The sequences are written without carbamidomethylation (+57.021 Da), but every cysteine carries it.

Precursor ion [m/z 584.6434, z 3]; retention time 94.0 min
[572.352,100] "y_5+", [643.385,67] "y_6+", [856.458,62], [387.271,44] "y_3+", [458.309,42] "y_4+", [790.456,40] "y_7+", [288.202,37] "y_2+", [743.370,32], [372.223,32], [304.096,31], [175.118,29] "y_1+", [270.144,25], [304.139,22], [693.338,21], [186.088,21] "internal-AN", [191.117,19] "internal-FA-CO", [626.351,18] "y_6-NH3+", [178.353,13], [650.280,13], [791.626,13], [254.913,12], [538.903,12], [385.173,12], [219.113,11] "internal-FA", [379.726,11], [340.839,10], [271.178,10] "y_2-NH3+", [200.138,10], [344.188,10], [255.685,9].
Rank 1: [Acetyl]-FPAM[Oxidation]SLSGLFANAVLR (highly likely, 90%)
Mods: acetylation on the N-terminus and oxidation on M4 | Chemical formula: C80H126N20O22S | Calculated mass: 1750.9076 Da | Share of listed intensity explained: 55% | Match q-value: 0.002 | Order taken from the database: F1-L9

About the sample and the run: The sample analysed here came from Bos taurus. Recorded for this sample: material: anterior pituitary; time: 21 weeks of age. Digest: trypsin. Instrument: Q Exactive HF, HCD.